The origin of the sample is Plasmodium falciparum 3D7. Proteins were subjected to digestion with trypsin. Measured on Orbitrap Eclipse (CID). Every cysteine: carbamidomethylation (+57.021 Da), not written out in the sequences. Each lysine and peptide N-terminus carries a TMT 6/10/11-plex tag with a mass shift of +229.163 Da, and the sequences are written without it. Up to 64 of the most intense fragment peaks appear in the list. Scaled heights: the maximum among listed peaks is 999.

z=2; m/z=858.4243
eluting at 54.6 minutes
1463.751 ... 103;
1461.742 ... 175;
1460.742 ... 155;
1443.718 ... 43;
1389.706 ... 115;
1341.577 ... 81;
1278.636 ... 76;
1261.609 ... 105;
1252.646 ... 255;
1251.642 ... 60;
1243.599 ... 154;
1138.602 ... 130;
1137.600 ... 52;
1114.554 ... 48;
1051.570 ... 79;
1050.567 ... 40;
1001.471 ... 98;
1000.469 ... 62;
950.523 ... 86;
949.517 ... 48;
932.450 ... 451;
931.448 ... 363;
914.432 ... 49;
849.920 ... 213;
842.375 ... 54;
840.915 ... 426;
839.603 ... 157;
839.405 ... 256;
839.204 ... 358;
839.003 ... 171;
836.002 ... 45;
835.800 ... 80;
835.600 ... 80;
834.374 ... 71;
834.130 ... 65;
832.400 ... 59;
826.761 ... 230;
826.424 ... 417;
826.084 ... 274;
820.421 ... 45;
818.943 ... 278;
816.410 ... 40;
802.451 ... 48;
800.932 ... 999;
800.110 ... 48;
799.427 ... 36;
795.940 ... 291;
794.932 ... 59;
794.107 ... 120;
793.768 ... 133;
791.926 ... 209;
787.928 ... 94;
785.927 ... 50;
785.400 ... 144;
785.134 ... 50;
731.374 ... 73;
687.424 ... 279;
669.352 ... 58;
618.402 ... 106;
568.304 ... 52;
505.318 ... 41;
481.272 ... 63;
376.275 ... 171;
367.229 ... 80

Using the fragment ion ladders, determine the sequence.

A neutral mass of 1714.834 Da follows from the precursor at m/z 858.4243 with charge 2+.

y series read C-terminus first; origin at water plus a proton (19.018):
y1 376.275: +357.257 = K(+229.16)
y2 505.318: +129.043 = E
y3 618.402: +113.084 = L/I
y4 785.400: +166.998 = S(+79.97)
Remainder from the last y ion to MH+: 930.44 = a gap (residues unknown)

From a start of one proton (1.007), the b ions read from the N-terminal end:
b1 367.229: +366.222 = H with the terminal +229.16
b2 481.272: +114.043 = N
b3 568.304: +87.032 = S
b4 669.352: +101.048 = T
b6 931.448: +262.096 = a gap consistent with D + F, or M + M

Result: HNST[262.096]S[+79.9663]LEK, incomplete where a mass is shown. Mass does not tell L from I, so L stands for either.

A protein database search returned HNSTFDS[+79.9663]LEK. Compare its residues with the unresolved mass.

Gap 262.096 -> FD (262.095)
Total: 1714.833 Da calculated, 1714.834 Da from the precursor.

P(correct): 99%
Identified fragments: [(931.448, "b6"), (687.424, "y4-H3PO4"), (376.275, "y1"), (785.400, "y4"), (618.402, "y3"), (367.229, "b1"), (481.272, "b2"), (1000.469, "b7-H3PO4"), (1251.642, "y9-H3PO4"), (669.352, "b4"), (1137.600, "y8-H3PO4"), (568.304, "b3"), (949.517, "y6-H3PO4"), (802.451, "y5-H3PO4"), (505.318, "y2"), (1050.567, "y7-H3PO4")]